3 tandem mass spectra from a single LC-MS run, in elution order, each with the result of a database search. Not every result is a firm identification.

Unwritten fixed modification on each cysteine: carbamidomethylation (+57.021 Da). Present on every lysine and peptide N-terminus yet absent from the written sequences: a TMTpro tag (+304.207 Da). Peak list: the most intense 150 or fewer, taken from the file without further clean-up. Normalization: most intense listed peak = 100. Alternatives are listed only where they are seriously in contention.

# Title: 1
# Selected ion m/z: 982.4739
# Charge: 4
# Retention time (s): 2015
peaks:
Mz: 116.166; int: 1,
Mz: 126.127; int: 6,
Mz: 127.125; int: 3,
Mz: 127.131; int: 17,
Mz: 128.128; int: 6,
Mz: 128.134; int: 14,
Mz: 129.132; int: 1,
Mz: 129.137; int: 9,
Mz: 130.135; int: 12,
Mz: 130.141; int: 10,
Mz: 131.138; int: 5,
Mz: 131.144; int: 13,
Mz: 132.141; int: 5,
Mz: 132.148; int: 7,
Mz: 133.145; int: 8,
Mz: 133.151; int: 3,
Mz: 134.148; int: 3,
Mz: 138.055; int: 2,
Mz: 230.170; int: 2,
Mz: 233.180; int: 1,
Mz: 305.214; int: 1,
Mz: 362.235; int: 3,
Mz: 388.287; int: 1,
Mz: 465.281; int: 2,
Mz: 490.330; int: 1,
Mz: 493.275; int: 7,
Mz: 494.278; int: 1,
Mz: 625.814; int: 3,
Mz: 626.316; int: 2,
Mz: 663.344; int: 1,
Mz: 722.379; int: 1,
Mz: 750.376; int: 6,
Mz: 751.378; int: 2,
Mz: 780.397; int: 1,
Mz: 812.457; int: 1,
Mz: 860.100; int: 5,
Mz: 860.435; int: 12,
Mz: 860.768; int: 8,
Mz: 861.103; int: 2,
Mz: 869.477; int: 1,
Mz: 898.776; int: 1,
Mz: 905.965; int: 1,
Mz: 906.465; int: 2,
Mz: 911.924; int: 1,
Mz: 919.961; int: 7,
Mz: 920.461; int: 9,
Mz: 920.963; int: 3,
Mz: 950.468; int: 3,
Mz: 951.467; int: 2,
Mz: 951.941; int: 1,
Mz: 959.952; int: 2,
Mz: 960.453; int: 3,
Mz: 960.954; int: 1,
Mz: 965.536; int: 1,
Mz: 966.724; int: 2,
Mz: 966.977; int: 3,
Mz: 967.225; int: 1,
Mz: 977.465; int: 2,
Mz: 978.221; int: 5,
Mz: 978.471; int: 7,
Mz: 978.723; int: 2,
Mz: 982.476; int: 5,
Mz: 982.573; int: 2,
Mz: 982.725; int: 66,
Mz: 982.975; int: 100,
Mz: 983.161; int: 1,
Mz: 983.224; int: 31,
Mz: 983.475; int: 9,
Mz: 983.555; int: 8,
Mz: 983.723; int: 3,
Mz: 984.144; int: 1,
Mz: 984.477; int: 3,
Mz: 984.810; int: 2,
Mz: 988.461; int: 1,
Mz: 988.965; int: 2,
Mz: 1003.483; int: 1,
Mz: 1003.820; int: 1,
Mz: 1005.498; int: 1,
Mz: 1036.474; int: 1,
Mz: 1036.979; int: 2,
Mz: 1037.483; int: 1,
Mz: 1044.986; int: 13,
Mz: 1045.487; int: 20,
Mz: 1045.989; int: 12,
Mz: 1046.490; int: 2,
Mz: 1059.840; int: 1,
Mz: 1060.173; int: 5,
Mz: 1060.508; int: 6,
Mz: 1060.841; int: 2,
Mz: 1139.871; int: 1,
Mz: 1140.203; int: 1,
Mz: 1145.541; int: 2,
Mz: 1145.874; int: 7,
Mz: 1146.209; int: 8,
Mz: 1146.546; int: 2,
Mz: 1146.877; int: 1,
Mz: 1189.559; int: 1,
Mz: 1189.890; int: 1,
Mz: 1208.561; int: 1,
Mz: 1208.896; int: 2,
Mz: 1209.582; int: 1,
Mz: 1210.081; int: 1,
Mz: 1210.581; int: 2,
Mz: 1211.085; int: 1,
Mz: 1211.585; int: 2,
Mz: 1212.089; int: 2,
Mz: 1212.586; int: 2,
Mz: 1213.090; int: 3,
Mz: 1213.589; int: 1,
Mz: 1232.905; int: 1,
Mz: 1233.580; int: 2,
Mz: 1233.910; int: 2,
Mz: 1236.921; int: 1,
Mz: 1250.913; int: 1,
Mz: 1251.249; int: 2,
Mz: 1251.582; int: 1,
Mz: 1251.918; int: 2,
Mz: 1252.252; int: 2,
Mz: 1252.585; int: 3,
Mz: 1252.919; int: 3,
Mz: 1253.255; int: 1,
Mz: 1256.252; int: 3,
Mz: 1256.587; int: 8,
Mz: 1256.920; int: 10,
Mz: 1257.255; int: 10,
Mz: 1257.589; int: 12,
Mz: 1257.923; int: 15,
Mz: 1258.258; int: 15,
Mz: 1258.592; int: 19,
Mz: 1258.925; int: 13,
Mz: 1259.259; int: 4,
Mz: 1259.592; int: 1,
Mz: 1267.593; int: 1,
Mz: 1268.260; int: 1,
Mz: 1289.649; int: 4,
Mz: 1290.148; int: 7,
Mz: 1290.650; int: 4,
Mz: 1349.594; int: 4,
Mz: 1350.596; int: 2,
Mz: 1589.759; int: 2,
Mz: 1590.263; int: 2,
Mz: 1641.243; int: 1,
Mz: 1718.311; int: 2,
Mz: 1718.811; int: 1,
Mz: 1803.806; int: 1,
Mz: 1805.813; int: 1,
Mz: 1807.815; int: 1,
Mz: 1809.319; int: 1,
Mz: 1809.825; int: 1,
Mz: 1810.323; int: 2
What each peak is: reporter ion (126.127), reporter ion (127.125), reporter ion (127.131), reporter ion (128.128), reporter ion (128.134), reporter ion (129.132), reporter ion (129.137), reporter ion (130.135), reporter ion (130.141), reporter ion (131.138), reporter ion (131.144), reporter ion (132.141), reporter ion (132.148), reporter ion (133.145), reporter ion (133.151), reporter ion (134.148), whole tag (305.214), b1 (362.235), a2 (465.281), b2 (493.275), b2 M+1 (494.278), y13++ (625.814), y13++ M+1 (626.316), b4 (663.344), a5 (722.379), b5 (750.376), b5 M+1 (751.378), y8 (780.397), y24+++ (860.100), y24+++ M+1 (860.435), y24+++ M+2 (860.768), y24+++ M+3 (861.103), b14++ (919.961), b14++ M+1 (920.461), b14++ M+2 (920.963), y10 (950.468), y10 M+1 (951.467), y20++ (959.952), y20++ M+1 (960.453), y20++ M+2 (960.954), b8 (977.465), precursor-NH3++++ (978.221), precursor-NH3++++ M+1 (978.471), precursor-NH3++++ M+2 (978.723), precursor++++ (982.476), y28+++ (984.144), y28+++ M+1 (984.477), y28+++ M+2 (984.810), y21++ (988.461), y21++ M+1 (988.965), y22-NH3++ (1036.474), y22-NH3++ M+1 (1036.979), y22-NH3++ M+2 (1037.483), y22++ (1044.986), y22++ M+1 (1045.487), y22++ M+2 (1045.989), y22++ M+3 (1046.490), y31+++ (1059.840), y34+++ (1145.541), y34+++ M+1 (1145.874), y34+++ M+2 (1146.209), y34+++ M+3 (1146.546), y24++ (1289.649), y24++ M+1 (1290.148), y24++ M+2 (1290.650), b12 (1349.594), b12 M+1 (1350.596)
Peptide matches:
  GMP(ox)GSP(ox)GGP(ox)GSDGKP(ox)GPP(ox)GSQGESGRP(ox)GPP(ox)GPSGPR, 0.40
  other, 0.60
Neutral mass: 3925.866 Da

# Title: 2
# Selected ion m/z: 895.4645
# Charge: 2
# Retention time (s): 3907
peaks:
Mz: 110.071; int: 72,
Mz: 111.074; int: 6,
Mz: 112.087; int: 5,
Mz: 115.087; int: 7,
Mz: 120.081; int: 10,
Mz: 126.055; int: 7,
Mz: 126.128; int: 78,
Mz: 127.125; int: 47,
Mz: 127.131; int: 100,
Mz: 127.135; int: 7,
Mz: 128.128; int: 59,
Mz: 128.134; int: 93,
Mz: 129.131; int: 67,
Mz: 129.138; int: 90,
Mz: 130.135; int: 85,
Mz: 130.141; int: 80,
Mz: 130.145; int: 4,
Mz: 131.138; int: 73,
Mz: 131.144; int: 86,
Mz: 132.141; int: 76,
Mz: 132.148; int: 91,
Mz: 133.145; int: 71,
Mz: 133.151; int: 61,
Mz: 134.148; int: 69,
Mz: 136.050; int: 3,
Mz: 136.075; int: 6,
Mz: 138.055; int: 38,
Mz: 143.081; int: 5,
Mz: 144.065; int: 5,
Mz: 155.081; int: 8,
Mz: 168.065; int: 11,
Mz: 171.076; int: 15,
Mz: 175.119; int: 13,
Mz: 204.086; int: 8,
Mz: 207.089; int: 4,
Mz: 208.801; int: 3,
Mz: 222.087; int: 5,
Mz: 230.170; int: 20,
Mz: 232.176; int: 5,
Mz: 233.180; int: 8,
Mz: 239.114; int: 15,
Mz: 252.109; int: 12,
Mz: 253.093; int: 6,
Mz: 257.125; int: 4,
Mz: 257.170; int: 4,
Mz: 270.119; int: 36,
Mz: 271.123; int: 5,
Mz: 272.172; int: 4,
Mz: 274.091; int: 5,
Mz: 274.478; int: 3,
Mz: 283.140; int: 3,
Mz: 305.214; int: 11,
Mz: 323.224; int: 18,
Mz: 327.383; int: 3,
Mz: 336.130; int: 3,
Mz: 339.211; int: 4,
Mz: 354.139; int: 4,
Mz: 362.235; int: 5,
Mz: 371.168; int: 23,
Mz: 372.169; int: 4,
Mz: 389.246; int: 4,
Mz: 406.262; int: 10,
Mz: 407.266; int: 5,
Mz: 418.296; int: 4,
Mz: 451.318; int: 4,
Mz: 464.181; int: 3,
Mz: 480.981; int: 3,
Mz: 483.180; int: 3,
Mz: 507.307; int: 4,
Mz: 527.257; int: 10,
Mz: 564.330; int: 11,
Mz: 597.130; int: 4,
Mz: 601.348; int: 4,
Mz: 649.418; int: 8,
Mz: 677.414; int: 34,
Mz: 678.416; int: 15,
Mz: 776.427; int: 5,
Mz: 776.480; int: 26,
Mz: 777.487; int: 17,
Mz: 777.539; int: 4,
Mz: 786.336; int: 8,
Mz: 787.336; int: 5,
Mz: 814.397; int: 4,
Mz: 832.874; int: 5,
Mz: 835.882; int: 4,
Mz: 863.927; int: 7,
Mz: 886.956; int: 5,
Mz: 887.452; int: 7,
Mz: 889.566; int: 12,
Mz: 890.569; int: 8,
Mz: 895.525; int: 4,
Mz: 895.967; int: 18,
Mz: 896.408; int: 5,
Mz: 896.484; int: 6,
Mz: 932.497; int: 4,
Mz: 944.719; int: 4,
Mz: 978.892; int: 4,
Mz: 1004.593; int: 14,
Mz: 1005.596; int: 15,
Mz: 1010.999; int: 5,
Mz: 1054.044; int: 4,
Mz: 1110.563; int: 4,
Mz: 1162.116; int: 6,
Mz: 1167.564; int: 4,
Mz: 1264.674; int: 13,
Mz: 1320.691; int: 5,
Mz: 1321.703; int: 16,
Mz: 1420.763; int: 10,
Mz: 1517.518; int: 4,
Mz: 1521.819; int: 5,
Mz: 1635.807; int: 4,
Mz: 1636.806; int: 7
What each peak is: Imm-H (110.071), Imm-H M+1 (111.074), reporter ion (126.128), reporter ion (127.125), reporter ion (127.131), reporter ion (127.135), reporter ion (128.128), reporter ion (128.134), reporter ion (129.131), reporter ion (129.138), reporter ion (130.135), reporter ion (130.141), reporter ion (130.145), reporter ion (131.138), reporter ion (131.144), reporter ion (132.141), reporter ion (132.148), reporter ion (133.145), reporter ion (133.151), reporter ion (134.148), y2-H2O (252.109), y2-NH3 (253.093), y2 (270.119), y2 M+1 (271.123), whole tag (305.214), y3-NH3 (354.139), y3 (371.168), y3 M+1 (372.169), b1 (406.262), b1 M+1 (407.266), b2 (507.307), y5 (527.257), b3 (564.330), a4 (649.418), b4 (677.414), b4 M+1 (678.416), b5 (776.480), b5 M+1 (777.487), y8 (786.336), y8 M+1 (787.336), precursor-NH3++ (886.956), precursor-NH3++ M+1 (887.452), b6 (889.566), b6 M+1 (890.569), b7 (1004.593), b7 M+1 (1005.596), b11 (1320.691)
Peptide matches:
  TTGIVLDSGDGVTHN, 0.99
PTMs: only the fixed ones | Intensity explained: 79% | Neutral mass: 1788.914 Da

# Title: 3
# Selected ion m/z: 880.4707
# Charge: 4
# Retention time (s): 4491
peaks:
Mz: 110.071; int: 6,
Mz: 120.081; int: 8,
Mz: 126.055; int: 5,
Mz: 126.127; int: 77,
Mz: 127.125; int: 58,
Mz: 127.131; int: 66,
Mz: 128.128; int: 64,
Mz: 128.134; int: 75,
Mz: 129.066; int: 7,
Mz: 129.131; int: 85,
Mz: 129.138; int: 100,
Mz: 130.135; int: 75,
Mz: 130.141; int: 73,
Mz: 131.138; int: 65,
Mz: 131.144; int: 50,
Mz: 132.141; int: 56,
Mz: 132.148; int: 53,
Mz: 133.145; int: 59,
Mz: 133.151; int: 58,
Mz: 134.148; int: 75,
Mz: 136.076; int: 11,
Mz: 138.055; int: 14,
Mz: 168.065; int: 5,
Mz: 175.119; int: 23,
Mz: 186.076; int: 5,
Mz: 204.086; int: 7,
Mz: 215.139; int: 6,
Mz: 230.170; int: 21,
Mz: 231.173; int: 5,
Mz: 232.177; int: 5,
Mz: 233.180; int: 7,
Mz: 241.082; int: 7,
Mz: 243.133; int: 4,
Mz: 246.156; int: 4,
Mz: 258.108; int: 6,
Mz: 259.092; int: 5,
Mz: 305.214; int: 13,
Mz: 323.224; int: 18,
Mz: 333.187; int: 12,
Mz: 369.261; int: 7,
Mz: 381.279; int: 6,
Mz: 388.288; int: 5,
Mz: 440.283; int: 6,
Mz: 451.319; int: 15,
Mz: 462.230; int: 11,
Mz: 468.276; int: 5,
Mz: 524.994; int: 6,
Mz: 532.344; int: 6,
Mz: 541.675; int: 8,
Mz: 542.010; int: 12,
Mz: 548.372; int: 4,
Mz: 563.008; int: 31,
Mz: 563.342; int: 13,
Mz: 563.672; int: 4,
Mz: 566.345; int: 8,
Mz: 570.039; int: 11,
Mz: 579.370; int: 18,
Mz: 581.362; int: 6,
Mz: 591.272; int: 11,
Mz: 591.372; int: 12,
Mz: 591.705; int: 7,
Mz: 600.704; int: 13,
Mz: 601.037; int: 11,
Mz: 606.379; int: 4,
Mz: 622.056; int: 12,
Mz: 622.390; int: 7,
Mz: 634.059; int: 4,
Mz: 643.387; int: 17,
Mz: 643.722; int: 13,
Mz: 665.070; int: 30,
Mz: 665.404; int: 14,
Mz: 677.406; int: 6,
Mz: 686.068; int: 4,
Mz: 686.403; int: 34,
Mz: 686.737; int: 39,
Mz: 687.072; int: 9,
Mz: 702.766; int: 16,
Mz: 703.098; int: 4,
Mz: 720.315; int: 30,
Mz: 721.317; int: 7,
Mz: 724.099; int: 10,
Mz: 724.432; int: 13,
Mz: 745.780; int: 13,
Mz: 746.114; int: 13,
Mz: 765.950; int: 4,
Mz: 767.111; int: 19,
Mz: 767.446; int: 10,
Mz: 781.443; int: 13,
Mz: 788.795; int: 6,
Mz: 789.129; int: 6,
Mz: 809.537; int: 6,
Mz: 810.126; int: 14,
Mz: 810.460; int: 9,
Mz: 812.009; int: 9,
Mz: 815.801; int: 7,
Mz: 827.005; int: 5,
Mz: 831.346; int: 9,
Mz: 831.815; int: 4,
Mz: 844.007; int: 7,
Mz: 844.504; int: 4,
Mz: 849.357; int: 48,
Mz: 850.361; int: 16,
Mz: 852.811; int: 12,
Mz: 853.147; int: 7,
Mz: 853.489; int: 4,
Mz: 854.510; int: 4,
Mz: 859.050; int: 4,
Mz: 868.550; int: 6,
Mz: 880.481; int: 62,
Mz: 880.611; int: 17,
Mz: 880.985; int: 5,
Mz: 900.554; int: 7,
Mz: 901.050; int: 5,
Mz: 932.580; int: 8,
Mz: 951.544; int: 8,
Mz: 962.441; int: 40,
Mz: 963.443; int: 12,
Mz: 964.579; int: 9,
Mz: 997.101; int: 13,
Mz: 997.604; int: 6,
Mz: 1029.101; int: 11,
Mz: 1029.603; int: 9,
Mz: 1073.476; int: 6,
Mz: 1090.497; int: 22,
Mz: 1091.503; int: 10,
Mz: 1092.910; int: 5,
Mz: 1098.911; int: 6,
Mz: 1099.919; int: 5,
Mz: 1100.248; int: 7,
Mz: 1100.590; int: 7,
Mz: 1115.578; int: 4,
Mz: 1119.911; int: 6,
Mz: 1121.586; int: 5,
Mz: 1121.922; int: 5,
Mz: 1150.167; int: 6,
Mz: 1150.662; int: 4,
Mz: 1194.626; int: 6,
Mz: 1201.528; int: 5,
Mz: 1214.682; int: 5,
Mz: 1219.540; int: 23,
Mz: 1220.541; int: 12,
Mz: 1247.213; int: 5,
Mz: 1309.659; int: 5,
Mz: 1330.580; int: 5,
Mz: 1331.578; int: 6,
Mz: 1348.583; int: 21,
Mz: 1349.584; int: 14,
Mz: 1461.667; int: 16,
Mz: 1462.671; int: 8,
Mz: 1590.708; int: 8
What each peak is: reporter ion (126.127), reporter ion (127.125), reporter ion (127.131), reporter ion (128.128), reporter ion (128.134), reporter ion (129.131), reporter ion (129.138), reporter ion (130.135), reporter ion (130.141), reporter ion (131.138), reporter ion (131.144), reporter ion (132.141), reporter ion (132.148), reporter ion (133.145), reporter ion (133.151), reporter ion (134.148), y1 (175.119), int EL-CO (215.139), int EE-H2O (241.082), int EL (243.133), y2 (246.156), int QE (258.108), int EE (259.092), whole tag (305.214), y3 (333.187), b1++ (369.261), y4 (462.230), b5+++ (524.994), b6+++ (563.008), b6+++ M+1 (563.342), b6+++ M+2 (563.672), y5 (591.272), b7+++ (600.704), b7+++ M+1 (601.037), b8+++ (643.387), b8+++ M+1 (643.722), b9+++ (686.403), b9+++ M+1 (686.737), b9+++ M+2 (687.072), y6 (720.315), y6 M+1 (721.317), b10+++ (724.099), b10+++ M+1 (724.432), b11+++ (767.111), b11+++ M+1 (767.446), b12+++ (810.126), b12+++ M+1 (810.460), y7-H2O (831.346), b6++ (844.007), b6++ M+1 (844.504), y7 (849.357), y7 M+1 (850.361), b13+++ (852.811), b13+++ M+1 (853.147), b7++ (900.554), b7++ M+1 (901.050), y8 (962.441), y8 M+1 (963.443), b8++ (964.579), b9++ (1029.101), b9++ M+1 (1029.603), y9-NH3 (1073.476), y9 (1090.497), y9 M+1 (1091.503), b11++ (1150.167), b11++ M+1 (1150.662), y10-H2O (1201.528), b12++ (1214.682), y10 (1219.540), y10 M+1 (1220.541), y11-H2O (1330.580), y11-H2O M+1 (1331.578), y11 (1348.583), y11 M+1 (1349.584), y12 (1461.667), y12 M+1 (1462.671), y13 (1590.708)
Peptide matches:
  KKM(ox)QQNIQELEEQLEEEESAR isolated at M+1, 0.99
PTMs: oxidation on M3 | Intensity explained: 74% | From protein: Myosin-9 (MYH9, P35579) | Position in protein: 939-959 | Neutral mass: 3517.854 Da (M+1 peak)

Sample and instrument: The sample was sourced from Homo sapiens. Enzyme used for proteolysis: trypsin. The mass spectrometer used was Orbitrap Exploris 480, with HCD as the fragmentation method.